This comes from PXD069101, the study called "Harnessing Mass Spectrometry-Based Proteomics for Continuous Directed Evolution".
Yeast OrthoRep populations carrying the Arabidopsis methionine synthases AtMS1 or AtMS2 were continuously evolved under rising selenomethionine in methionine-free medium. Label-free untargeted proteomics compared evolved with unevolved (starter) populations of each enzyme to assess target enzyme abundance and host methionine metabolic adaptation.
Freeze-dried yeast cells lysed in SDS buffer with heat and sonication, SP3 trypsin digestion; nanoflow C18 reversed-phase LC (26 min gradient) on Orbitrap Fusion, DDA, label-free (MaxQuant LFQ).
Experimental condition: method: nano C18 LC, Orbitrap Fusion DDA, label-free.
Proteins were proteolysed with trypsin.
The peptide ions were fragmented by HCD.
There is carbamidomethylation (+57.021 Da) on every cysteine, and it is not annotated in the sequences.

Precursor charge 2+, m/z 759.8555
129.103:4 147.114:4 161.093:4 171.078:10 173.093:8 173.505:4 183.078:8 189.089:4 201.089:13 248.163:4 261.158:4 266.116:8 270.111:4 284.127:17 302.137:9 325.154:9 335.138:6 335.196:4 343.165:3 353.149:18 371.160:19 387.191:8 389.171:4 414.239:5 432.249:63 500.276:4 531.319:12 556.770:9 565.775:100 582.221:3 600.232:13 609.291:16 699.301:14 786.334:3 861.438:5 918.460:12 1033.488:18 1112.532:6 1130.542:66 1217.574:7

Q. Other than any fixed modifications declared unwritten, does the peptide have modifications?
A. Yes. Modification list: deamidation on N6.

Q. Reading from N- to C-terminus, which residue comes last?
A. The residue is lysine (K).

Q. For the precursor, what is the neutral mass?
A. It is 1517.696 Da, since (m/z − 1.00728) × 2 gives that value.

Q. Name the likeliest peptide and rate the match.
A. EATSPN[+0.9840]GTNDVPSTK
Assignment confidence: 99%

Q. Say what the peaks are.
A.
147.114  y1
248.163  y2
335.196  y3
432.249  y4
531.319  y5
861.438  y8
918.460  y9
1033.488  y10
1130.542  y11
565.775  y11^2
1217.574  y12
609.291  y12^2
201.089  b2
302.137  b3
389.171  b4
129.103  y1-H2O
414.239  y4-H2O
1112.532  y11-H2O
556.770  y11-H2O^2
183.078  b2-H2O
284.127  b3-H2O
371.160  b4-H2O
173.093  a2
161.093  TS-CO internal
171.078  TS-H2O internal
189.089  TS internal
270.111  PN[+0.9840]G internal
600.232  PN[+0.9840]GTND internal